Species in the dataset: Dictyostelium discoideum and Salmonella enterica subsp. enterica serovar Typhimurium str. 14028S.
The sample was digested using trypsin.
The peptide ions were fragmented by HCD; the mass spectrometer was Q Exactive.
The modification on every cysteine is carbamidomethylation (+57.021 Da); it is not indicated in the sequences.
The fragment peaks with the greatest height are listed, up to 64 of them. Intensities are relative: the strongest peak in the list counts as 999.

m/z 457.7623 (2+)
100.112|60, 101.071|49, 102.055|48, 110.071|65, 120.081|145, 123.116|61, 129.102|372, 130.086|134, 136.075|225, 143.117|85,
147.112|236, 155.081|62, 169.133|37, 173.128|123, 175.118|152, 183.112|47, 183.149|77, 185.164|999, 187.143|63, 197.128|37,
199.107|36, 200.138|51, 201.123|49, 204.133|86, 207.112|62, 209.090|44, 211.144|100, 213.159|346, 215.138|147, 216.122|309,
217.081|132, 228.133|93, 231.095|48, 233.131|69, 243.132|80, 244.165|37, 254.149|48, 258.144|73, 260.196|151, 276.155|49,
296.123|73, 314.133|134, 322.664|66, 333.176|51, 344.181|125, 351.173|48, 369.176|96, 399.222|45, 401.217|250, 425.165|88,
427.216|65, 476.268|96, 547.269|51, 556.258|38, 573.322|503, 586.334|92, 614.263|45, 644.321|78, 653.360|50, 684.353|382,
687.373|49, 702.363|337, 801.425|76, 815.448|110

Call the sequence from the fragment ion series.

The precursor ion (m/z 457.7623, charge 2+) has a neutral mass of 913.510 Da.

y series, C-terminal residue first, counted from water plus a proton (19.018):
y1 147.112: +128.094 = K
y2 260.196: +113.084 = L/I
y4 476.268: +216.072 = a gap (could be D + T, or E + S, in either order)
y5 573.322: +97.054 = P
y6 702.363: +129.041 = E
y7 815.448: +113.085 = L/I
Last y -> MH+ (whole peptide): 99.07 = V

From these steps alone: VLEP(216.072 Da)LK. L stands for leucine or isoleucine, which have the same mass.

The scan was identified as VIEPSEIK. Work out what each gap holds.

216.072: SE, 216.075 by calculation
The peptide's calculated mass is 913.512 Da.

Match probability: 99%
Peak assignments: {"102.055": "imm E", "129.102": "y(1)-H2O", "130.086": "y(1)-NH3", "147.112": "y(1)", "185.164": "a(2)", "213.159": "b(2)", "215.138": "internal IE-CO", "217.081": "internal SE", "243.132": "internal IE", "260.196": "y(2)", "296.123": "internal EPS-H2O", "314.133": "internal EPS", "399.222": "y(7)-H2O(2+)", "427.216": "internal IEPS", "476.268": "y(4)", "573.322": "y(5)", "684.353": "y(6)-H2O", "702.363": "y(6)", "815.448": "y(7)"}